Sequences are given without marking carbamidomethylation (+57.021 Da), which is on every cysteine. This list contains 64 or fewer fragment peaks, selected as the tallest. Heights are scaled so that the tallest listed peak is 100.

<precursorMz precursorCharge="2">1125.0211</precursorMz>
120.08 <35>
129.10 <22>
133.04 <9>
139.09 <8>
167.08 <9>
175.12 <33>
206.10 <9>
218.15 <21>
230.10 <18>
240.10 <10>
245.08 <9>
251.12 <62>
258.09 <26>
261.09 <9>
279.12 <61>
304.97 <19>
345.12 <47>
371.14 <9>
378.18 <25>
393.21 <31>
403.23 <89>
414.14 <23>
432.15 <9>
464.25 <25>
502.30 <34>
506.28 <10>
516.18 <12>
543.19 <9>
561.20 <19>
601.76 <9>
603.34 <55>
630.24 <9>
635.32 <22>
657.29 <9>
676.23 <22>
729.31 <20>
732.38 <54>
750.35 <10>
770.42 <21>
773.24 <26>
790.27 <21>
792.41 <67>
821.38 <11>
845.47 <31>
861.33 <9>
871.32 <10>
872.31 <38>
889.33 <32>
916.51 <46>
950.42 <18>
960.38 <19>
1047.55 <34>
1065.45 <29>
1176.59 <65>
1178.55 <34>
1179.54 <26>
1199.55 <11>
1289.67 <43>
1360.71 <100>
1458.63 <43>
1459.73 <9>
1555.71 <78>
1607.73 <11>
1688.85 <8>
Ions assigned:
218.15  y_2 +AK
403.23  y_4 +GQ
502.30  y_5 +V
603.34  y_6 +T
732.38  y_7 +E
845.47  y_8 +I
916.51  y_9 +A
1047.55  y_10 +M
1176.59  y_11 +E
1289.67  y_12 +I
1360.71  y_13 +A
1688.85  y_16 +DNV
258.09  b_2 +CP
345.12  b_3 +S
432.15  b_4 +S
561.20  b_5 +E
676.23  b_6 +D
790.27  b_7 +N
889.33  b_8 +V
960.38  b_9 +A
129.10  y_1-H2O
414.14  b_4-H2O
543.19  b_5-H2O
773.24  b_7-NH3
871.32  b_8-H2O
872.31  b_8-NH3
133.04  a_1
230.10  a_2
245.08  int ED
261.09  int EM
630.24  int PSSEDN
Rank 1: CPSSEDNVAIEMAIETVGQAK
Match confidence: 0.99
Modifications: only the fixed ones | Molecular formula: C92H153N25O36S2 | Calculated mass: 2248.0351 Da | Mass error: -3.3 ppm | Backbone bonds with an ion: 17 of 20 | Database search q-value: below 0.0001 | Measured neutral mass: 2248.028 Da | Residues whose order the peaks leave open: C1-P2, G18-Q19, A20-K21

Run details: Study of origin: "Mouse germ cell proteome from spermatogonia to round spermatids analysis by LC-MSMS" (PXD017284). The sample derives from Mus musculus. The sample: material: male germ cells; time: round spermatids; fraction: fraction 1. Proteins were cut into peptides with trypsin. The peptide ions were fragmented by HCD; the mass spectrometer was Q Exactive HF.